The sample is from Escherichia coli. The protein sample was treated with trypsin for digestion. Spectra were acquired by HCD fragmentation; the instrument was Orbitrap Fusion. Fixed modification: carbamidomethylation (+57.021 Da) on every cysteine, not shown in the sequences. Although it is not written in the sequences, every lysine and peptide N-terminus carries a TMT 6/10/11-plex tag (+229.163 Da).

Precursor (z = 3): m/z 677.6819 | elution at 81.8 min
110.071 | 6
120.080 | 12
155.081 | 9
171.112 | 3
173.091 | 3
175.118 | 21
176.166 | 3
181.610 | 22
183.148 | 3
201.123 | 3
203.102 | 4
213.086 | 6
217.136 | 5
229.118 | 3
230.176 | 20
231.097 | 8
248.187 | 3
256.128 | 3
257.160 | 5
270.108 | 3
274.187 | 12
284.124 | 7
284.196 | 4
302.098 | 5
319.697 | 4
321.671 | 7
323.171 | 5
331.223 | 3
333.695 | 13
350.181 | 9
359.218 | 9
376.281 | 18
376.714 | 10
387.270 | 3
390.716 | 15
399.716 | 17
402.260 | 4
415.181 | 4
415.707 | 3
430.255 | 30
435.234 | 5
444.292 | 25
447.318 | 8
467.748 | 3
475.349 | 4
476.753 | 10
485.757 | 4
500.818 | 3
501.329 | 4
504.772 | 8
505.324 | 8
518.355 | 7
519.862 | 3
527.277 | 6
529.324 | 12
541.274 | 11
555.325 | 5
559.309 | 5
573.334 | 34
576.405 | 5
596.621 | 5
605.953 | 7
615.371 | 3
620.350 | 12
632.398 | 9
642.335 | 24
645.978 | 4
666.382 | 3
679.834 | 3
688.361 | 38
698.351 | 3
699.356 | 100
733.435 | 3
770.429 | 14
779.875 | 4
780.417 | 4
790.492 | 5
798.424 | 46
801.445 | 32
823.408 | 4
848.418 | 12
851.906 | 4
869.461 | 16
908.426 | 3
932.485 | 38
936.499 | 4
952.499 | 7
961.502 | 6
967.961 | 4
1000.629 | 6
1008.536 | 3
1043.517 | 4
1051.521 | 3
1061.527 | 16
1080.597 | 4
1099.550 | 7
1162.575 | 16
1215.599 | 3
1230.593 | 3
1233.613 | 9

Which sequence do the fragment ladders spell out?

The precursor appears at m/z 677.6819 with charge 3+; its neutral mass is 2030.024 Da.

The y ions, taken from the C-terminus, build up from water plus a proton (19.018):
y1 175.118: +156.100 = R
y2 274.187: +99.069 = V
y3 387.270: +113.083 = L/I
y4 444.292: +57.022 = G
y5 573.334: +129.042 = E
y6 688.361: +115.027 = D
y7 801.445: +113.084 = L/I
y8 932.485: +131.040 = M
y9 1061.527: +129.042 = E
y10 1162.575: +101.048 = T
y11 1233.613: +71.038 = A
Interval from the last y ion to the full peptide (MH+): 797.42 = an open gap

With a proton (1.007) as the starting point, the b ladder from the N-terminus reads:
b? 642.335: +641.328 = an open gap
b? 699.356: +57.021 = G
b? 798.424: +99.068 = V
b? 869.461: +71.037 = A
b? 1099.550: +230.089 = a gap consistent with E + T, or M + V
b? 1230.593: +131.043 = M

Together the steps give (641.328 Da)GVATEMLDEGLVR, with each open stretch written as its mass. L stands for leucine or isoleucine, which have the same mass.

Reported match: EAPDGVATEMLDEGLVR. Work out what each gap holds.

[TMT6plex]-EAPD weighs 641.322, for the gap of 641.328.
The whole peptide comes to 2030.019 Da, against 2030.024 measured.

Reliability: very strong, 99%
Peak labels: 699.36: b5; 798.42: b6; 932.49: y8; 688.36: y6; 573.33: y5; 801.45: y7; 444.29: y4; 642.34: b4; 175.12: y1; 1162.58: y10; 869.46: b7; 1061.53: y9; 274.19: y2; 155.08: AT-H2O internal; 1233.61: y11; 231.10: TE internal; 1099.55: b9; 284.12: APD internal; 952.50: b8-H2O; 213.09: PD internal; 302.10: DEG internal; 555.33: y5-H2O; 257.16: y2-NH3; 203.10: TE-CO internal; 415.18: LDEG internal; 1043.52: y9-H2O; 171.11: VA internal; 173.09: AT internal; 1230.59: b10; 201.12: LD-CO internal; 270.11: PDG internal; 387.27: y3; 229.12: LD internal; 1215.60: y11-H2O